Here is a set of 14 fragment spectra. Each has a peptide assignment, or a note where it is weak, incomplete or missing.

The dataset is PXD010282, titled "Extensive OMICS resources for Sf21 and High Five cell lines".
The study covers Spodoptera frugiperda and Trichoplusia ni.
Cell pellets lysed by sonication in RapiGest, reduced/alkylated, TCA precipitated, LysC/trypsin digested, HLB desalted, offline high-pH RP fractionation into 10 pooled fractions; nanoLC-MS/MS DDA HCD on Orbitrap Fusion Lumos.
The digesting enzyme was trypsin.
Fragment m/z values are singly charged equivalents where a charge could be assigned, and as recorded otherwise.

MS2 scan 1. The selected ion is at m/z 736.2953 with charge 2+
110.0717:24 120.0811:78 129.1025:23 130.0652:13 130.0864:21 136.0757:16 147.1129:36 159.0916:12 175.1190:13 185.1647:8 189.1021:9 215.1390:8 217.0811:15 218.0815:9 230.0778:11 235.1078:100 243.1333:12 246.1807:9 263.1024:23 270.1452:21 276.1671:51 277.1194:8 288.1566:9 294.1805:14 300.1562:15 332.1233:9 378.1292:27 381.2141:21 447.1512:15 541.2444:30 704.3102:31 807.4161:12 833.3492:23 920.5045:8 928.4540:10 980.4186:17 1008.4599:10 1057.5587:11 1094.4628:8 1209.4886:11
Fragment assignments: 147.1129 (y1), 294.1805 (y2), 381.2141 (y3), 541.2444 (y4), 704.3102 (y5), 833.3492 (y6), 980.4186 (y7), 1094.4628 (y8), 1209.4886 (y9), 263.1024 (b2), 378.1292 (b3), 129.1025 (y1-18), 130.0864 (y1-17), 235.1078 (a2), 230.0778 (internal-DN), 277.1194 (internal-FE), 120.0811 (Imm-F), 136.0757 (Imm-Y)
Best match: N[Deamidated]FDNFEYC[Carbamidomethyl]SFK
Match probability: 0.98
Monoisotopic mass: 1470.5762 Da
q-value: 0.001
Observed mass: 1470.576 Da
Order not shown by the fragments: N1-F2

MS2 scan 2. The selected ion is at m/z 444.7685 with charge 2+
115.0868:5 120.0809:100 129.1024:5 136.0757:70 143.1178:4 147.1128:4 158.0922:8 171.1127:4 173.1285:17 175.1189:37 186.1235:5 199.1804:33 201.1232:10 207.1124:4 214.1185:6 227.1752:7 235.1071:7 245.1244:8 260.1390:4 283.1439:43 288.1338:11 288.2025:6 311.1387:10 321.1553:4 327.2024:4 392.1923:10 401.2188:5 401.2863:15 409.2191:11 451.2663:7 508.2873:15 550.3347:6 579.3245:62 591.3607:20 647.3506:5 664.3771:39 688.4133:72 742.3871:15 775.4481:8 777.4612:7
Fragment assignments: 175.1189 (y1), 288.2025 (y2), 401.2863 (y3), 591.3607 (y4), 688.4133 (y5), 775.4481 (y6), 201.1232 (b2), 158.0922 (y1-17), 173.1285 (a2), 401.2188 (internal-PW[Trp->Kynurenin]L)
Best match: ISPW[Trp->Kynurenin]LLR
Match probability: 0.90
Monoisotopic mass: 887.5229 Da
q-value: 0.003
Observed mass: 887.522 Da
Order not shown by the fragments: none

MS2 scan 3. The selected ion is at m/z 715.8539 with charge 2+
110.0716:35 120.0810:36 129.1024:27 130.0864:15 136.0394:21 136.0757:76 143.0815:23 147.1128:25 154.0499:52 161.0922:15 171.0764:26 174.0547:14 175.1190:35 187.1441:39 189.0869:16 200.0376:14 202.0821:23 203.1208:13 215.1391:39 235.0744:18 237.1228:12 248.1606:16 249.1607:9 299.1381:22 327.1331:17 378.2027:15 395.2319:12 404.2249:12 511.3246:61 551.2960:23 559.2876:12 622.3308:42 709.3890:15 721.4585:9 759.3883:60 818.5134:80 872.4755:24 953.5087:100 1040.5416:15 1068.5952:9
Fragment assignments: 147.1128 (y1), 248.1606 (y2), 395.2319 (y3), 709.3890 (y6), 953.5087 (y8), 1040.5416 (y9), 189.0869 (b2), 129.1024 (y1-18), 130.0864 (y1-17), 378.2027 (y3-17), 171.0764 (b2-18), 161.0922 (a2), 559.2876 (internal-PFSNL), 120.0810 (Imm-F)
Best match: TSNSSPFSNLFTK picked at isotope +1
Match probability: 0.99
Monoisotopic mass: 1428.6885 Da
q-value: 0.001
Observed mass: 1429.693 Da (M+1 peak)
Order not shown by the fragments: T1-S2, N3-S4, P6-F7, S8-L10

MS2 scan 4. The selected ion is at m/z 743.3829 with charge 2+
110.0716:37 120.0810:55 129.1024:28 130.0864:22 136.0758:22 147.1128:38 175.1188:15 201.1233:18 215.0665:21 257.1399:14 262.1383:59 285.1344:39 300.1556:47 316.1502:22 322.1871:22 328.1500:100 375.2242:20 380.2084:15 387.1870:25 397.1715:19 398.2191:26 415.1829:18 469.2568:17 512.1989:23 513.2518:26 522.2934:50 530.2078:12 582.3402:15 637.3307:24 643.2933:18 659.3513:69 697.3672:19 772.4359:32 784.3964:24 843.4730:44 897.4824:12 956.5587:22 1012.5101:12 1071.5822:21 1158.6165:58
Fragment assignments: 147.1128 (y1), 262.1383 (y2), 375.2242 (y3), 522.2934 (y4), 659.3513 (y5), 772.4359 (y6), 843.4730 (y7), 956.5587 (y8), 1071.5822 (y9), 1158.6165 (y10), 215.0665 (b2), 328.1500 (b3), 415.1829 (b4), 530.2078 (b5), 643.2933 (b6), 129.1024 (y1-18), 130.0864 (y1-17), 397.1715 (b4-18), 512.1989 (b5-18), 300.1556 (a3), 387.1870 (a4), 201.1233 (internal-LS), 257.1399 (internal-HF-28), 285.1344 (internal-HF), 316.1502 (internal-LSD), 322.1871 (internal-AIH), 398.2191 (internal-IHF), 469.2568 (internal-AIHF), 110.0716 (Imm-H), 120.0810 (Imm-F)
Best match: [Formyl]-DALSDLAIHFLDK
Match probability: 0.85
Monoisotopic mass: 1484.7511 Da
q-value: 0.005
Observed mass: 1484.751 Da
Order not shown by the fragments: D1-A2

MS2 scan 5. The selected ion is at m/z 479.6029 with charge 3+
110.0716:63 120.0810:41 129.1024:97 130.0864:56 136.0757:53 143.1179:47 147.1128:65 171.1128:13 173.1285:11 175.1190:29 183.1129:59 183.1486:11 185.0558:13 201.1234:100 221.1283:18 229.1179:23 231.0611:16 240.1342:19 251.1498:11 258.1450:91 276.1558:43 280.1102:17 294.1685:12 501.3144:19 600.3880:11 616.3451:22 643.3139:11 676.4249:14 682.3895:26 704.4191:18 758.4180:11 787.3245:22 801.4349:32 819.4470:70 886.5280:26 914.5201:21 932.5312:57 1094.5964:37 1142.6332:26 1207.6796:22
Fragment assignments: 147.1128 (y1), 276.1558 (y2), 801.4349 (y7), 1094.5964 (y9), 1207.6796 (y10), 229.1179 (b2), 240.1342 (b4^2), 819.4470 (b7), 932.5312 (b8), 129.1024 (y1-18), 130.0864 (y1-17), 258.1450 (y2-18), 914.5201 (b8-18), 1142.6332 (b10-18), 201.1234 (a2), 251.1498 (internal-LH), 294.1685 (internal-HR), 110.0716 (Imm-H)
Best match: EVLHRPSLLDEK picked at isotope +1
Match probability: 0.99
Monoisotopic mass: 1434.7831 Da
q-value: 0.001
Observed mass: 1435.787 Da (M+1 peak)
Order not shown by the fragments: E1-V2, P6-S7, L9-D10

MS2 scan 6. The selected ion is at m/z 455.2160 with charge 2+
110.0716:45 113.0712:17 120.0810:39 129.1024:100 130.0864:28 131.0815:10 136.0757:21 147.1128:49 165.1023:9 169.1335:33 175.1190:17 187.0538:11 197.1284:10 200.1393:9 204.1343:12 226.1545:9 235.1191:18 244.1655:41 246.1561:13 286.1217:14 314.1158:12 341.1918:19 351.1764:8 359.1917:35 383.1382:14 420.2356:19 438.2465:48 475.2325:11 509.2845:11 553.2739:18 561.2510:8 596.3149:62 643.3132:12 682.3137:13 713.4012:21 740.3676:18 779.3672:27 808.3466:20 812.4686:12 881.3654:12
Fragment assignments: 147.1128 (y1), 204.1343 (y2), 341.1918 (y3), 438.2465 (y4), 509.2845 (y5), 596.3149 (y6), 314.1158 (b3), 129.1024 (y1-18), 130.0864 (y1-17), 420.2356 (y4-18), 383.1382 (b4-18), 187.0538 (a2), 286.1217 (a3), 110.0716 (Imm-H)
Best match: C[Pyro-carbamidomethyl]AVSAPHGK
Match probability: 0.70
Observed mass: 908.417 Da

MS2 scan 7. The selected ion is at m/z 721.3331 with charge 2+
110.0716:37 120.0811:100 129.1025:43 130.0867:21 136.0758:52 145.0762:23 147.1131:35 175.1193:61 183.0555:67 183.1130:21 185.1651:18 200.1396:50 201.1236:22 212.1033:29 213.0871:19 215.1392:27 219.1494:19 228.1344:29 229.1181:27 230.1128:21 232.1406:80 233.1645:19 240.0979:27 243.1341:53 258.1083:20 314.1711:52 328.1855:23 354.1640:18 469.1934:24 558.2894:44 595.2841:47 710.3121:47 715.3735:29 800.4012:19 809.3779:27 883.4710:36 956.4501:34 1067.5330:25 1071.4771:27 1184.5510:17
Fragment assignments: 175.1193 (y1), 232.1406 (y2), 595.2841 (y5), 710.3121 (y6), 809.3779 (y7), 956.4501 (y8), 1071.4771 (y9), 1184.5510 (y10), 258.1083 (b2), 240.0979 (b2-18), 354.1640 (b3-17), 469.1934 (b4-17), 230.1128 (a2), 120.0811 (Imm-F)
Best match: QELDFVDFTN[Deamidated]GR
Match probability: 0.98
Monoisotopic mass: 1440.6521 Da
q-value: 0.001
Observed mass: 1440.652 Da
Order not shown by the fragments: Q1-E2, F8-N10

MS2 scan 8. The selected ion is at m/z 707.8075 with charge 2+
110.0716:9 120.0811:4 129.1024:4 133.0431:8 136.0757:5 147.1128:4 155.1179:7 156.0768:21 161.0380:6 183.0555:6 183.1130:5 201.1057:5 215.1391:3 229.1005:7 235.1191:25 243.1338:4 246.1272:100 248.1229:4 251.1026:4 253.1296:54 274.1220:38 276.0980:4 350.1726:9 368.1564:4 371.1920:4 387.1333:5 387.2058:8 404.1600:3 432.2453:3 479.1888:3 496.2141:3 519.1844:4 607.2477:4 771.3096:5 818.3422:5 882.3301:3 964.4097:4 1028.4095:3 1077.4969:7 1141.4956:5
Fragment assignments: 156.0768 (y1), 253.1296 (y2), 368.1564 (y3), 496.2141 (y4), 771.3096 (y6), 1028.4095 (y8), 1141.4956 (y9), 274.1220 (b2), 387.2058 (b3), 235.1191 (y2-18), 479.1888 (y4-17), 607.2477 (y5-17), 964.4097 (y8-64), 1077.4969 (y9-64), 133.0431 (a1), 246.1272 (a2), 215.1391 (internal-LE-28), 243.1338 (internal-LE), 371.1920 (internal-LEQ), 404.1600 (internal-QM[Oxidation]Q), 519.1844 (internal-M[Oxidation]QQD), 110.0716 (Imm-H)
Best match: C[Carbamidomethyl]ILEQM[Oxidation]QQDPH
Match probability: 0.99
Monoisotopic mass: 1413.6017 Da
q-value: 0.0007
Observed mass: 1413.600 Da
Order not shown by the fragments: C1-I2, E4-Q5, M6-Q7

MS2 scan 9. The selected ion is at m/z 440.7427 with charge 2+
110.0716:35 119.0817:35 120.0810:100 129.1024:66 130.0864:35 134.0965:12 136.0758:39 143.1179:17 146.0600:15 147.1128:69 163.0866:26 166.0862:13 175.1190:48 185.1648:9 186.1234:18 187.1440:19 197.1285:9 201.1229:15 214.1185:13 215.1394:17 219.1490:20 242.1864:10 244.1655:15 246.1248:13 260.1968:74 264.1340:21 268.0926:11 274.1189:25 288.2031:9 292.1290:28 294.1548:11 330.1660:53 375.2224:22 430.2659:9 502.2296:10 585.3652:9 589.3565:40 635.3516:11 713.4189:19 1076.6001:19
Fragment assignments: 147.1128 (y1), 260.1968 (y2), 375.2224 (y3), 589.3565 (y5), 292.1290 (b2), 129.1024 (y1-18), 130.0864 (y1-17), 242.1864 (y2-18), 274.1189 (b2-18), 264.1340 (a2), 330.1660 (internal-TLD)
Best match: TW[Trp->Kynurenin]TLDLK
Match probability: 0.90
Monoisotopic mass: 879.4702 Da
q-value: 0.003
Observed mass: 879.471 Da
Order not shown by the fragments: T1-W2, T3-L4

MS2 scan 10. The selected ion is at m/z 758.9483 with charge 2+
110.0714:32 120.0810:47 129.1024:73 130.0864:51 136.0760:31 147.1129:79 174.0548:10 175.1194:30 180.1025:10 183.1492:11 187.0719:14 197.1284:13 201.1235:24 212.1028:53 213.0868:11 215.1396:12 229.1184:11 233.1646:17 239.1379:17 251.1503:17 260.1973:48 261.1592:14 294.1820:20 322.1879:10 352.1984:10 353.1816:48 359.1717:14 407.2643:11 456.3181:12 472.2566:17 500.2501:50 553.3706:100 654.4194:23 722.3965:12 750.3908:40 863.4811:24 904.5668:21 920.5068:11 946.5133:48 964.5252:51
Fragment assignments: 147.1129 (y1), 260.1973 (y2), 456.3181 (y4), 553.3706 (y5), 654.4194 (y6), 904.5668 (y8), 239.1379 (b2), 353.1816 (b3), 500.2501 (b4), 750.3908 (b6), 863.4811 (b7), 964.5252 (b8), 129.1024 (y1-18), 130.0864 (y1-17), 946.5133 (b8-18), 472.2566 (a4), 722.3965 (a6), 197.1284 (internal-PV), 212.1028 (internal-PN), 215.1396 (internal-LT), 233.1646 (internal-FL-28), 251.1503 (internal-LH), 261.1592 (internal-FL), 294.1820 (internal-PPV), 352.1984 (internal-HLT), 359.1717 (internal-PNF), 407.2643 (internal-PPVI), 110.0714 (Imm-H), 120.0810 (Imm-F)
Best match: [Formyl]-IPNFLHLTPPVIK
Match probability: 0.90
Monoisotopic mass: 1515.8813 Da
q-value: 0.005
Observed mass: 1515.882 Da
Order not shown by the fragments: I1-P2, P10-V11

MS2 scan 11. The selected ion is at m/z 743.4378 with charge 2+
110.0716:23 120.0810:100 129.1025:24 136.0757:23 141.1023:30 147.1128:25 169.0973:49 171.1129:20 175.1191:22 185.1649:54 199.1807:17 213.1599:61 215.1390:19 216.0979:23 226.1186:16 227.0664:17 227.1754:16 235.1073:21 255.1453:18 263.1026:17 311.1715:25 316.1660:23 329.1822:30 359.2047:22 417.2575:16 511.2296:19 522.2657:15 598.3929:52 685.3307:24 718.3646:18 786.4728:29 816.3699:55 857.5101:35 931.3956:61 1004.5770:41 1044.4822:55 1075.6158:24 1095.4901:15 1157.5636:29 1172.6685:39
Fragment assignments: 147.1128 (y1), 598.3929 (y5), 786.4728 (y7), 857.5101 (y8), 1004.5770 (y9), 1075.6158 (y10), 1172.6685 (y11), 213.1599 (b2), 129.1025 (y1-18), 185.1649 (a2), 316.1660 (internal-PAF), 120.0810 (Imm-F)
Best match: VLTPAFASTPQLLK
Match probability: 0.99
Monoisotopic mass: 1484.8603 Da
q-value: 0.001
Observed mass: 1484.861 Da
Order not shown by the fragments: V1-L2, S8-T9, P10-L13

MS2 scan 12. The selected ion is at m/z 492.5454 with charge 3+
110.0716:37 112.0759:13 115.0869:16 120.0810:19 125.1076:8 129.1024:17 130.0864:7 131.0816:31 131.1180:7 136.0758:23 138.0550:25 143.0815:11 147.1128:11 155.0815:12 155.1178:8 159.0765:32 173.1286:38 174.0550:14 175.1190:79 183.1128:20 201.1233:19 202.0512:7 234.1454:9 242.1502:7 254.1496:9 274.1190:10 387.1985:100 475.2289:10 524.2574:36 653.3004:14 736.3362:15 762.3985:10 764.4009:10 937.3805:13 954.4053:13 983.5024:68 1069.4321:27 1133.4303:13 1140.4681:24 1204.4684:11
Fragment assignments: 175.1190 (y1), 387.1985 (y3), 524.2574 (y4), 653.3004 (y5), 1133.4303 (y8), 1204.4684 (y9), 201.1233 (b2), 736.3362 (y6-64), 954.4053 (y7-64), 1069.4321 (y8-64), 1140.4681 (y9-64), 183.1128 (b2-18), 254.1496 (b3-18), 173.1286 (a2), 115.0869 (internal-AA-28), 131.0816 (internal-SA-28), 143.0815 (internal-AA), 159.0765 (internal-SA), 110.0716 (Imm-H)
Best match: LSAADW[Dioxidation]M[Oxidation]EHPDR
Match probability: 0.90
Monoisotopic mass: 1474.6147 Da
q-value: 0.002
Observed mass: 1474.614 Da
Order not shown by the fragments: L1-S2, D5-M7, P10-D11

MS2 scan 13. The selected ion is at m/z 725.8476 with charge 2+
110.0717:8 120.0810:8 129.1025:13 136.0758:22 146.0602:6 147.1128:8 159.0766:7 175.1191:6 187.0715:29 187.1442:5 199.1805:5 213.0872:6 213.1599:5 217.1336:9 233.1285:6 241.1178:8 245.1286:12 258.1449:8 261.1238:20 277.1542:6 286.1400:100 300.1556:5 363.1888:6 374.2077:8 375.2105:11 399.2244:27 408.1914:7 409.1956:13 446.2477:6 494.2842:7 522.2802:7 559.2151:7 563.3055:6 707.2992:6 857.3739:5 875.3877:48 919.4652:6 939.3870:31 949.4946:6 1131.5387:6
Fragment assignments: 147.1128 (y1), 939.3870 (y8), 187.0715 (b2), 286.1400 (b3), 399.2244 (b4), 129.1025 (y1-18), 707.2992 (y6-64), 875.3877 (y8-64), 159.0766 (a2), 258.1449 (a3), 213.1599 (internal-VL), 559.2151 (internal-PAGW[Dioxidation]D)
Best match: DAVLIPAGW[Dioxidation]DSM[Oxidation]K
Match probability: 0.35
Observed mass: 1449.681 Da

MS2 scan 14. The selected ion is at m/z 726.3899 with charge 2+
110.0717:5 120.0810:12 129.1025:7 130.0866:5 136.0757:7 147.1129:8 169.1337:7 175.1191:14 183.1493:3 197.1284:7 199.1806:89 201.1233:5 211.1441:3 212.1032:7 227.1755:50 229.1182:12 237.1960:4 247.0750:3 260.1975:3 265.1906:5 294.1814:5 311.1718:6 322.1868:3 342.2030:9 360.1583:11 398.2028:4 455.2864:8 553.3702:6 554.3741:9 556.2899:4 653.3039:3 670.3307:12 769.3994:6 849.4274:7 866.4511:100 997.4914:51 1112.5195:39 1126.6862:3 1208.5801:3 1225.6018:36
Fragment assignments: 175.1191 (y1), 322.1868 (y2), 556.2899 (y4), 670.3307 (y5), 769.3994 (y6), 866.4511 (y7), 997.4914 (y8), 1112.5195 (y9), 1225.6018 (y10), 227.1755 (b2), 455.2864 (b4), 653.3039 (y5-17), 849.4274 (y7-17), 1208.5801 (y10-17), 199.1806 (a2), 169.1337 (internal-PV-28), 197.1284 (internal-PV), 201.1233 (internal-ID-28), 229.1182 (internal-ID), 247.0750 (internal-DM), 311.1718 (internal-PVN), 342.2030 (internal-IID), 360.1583 (internal-IDM), 398.2028 (internal-PVNS), 120.0810 (Imm-F)
Best match: LIIDMPVNSFFR
Match probability: 0.99
Monoisotopic mass: 1450.7643 Da
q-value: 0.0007
Observed mass: 1450.765 Da
Order not shown by the fragments: S9-F10